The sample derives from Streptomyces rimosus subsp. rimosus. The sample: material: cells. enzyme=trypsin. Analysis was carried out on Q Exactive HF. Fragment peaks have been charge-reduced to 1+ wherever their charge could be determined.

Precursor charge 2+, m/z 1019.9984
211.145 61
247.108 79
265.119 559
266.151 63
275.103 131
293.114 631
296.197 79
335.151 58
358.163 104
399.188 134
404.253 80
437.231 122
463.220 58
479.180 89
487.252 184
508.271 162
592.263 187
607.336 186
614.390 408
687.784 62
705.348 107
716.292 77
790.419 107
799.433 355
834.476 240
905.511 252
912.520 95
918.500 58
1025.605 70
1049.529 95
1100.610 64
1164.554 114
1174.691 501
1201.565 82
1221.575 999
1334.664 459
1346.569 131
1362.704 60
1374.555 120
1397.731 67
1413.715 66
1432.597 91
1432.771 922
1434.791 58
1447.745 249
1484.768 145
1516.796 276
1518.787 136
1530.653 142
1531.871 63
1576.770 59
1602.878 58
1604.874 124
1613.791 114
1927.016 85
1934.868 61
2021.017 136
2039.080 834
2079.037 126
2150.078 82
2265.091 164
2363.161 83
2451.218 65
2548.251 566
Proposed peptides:
#1 IEDYALIGDMQTAALVC(+57.02)R (almost certain, 99%)
Molecular formula: C87H143N23O29S2 | Calculated mass: 2037.9863 Da | Mass error: -2.0 ppm | Matched intensity: 22% | Bonds covered: 8 of 17 | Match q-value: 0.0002 | Taxon: Streptomyces rimosus | Measured neutral mass: 2037.982 Da
Peak identities:
335.151 y_2
1049.529 y_9
1164.554 y_10
1221.575 y_11
1334.664 y_12
1447.745 y_13
1518.787 y_14
358.163 b_3
592.263 b_5
705.348 b_6
463.220 int(DYAL)
479.180 int(EDYA)